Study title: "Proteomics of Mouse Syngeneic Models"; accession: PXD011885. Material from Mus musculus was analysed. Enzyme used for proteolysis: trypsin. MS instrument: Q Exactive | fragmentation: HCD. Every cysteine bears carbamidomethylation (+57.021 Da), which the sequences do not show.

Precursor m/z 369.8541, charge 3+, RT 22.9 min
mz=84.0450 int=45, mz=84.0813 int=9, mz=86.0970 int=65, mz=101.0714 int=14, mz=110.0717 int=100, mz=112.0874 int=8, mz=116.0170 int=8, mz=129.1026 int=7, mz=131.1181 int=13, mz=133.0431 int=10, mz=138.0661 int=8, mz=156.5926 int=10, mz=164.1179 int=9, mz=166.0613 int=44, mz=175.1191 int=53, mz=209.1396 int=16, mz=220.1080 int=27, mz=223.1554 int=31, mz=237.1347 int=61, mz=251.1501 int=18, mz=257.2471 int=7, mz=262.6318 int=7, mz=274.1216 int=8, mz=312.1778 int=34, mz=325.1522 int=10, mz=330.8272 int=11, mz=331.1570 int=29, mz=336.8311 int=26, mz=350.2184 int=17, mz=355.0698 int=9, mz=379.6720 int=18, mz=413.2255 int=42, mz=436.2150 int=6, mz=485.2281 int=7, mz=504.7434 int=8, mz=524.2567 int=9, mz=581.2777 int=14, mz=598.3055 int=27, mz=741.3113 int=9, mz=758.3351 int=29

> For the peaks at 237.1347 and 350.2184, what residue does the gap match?
The interval measures 113.0837 and matches leucine or isoleucine (L/I), residue mass 113.0841.

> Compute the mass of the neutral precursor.
It is 1106.540 Da, since (m/z − 1.00728) × 3 gives that value.

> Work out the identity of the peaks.
175.1191 y(1); 312.1778 y(2); 156.5926 y(2)^2; 413.2255 y(3); 598.3055 y(5); 758.3351 y(6); 379.6720 y(6)^2; 436.2150 y(7)^2; 504.7434 y(8)^2; 336.8311 y(8)^3; 237.1347 b(2); 350.2184 b(3); 524.2567 y(4)-NH3; 262.6318 y(4)-NH3^2; 581.2777 y(5)-NH3; 741.3113 y(6)-NH3; 209.1396 a(2); 223.1554 int(HI-CO); 251.1501 int(HI); 274.1216 int(IC); 84.0450 imm Q-NH3; 86.0970 imm L/I; 101.0714 imm Q; 110.0717 imm H; 112.0874 imm R-NH3; 133.0431 imm C(cam)

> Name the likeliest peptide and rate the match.
1. VHICGQTHR: 99%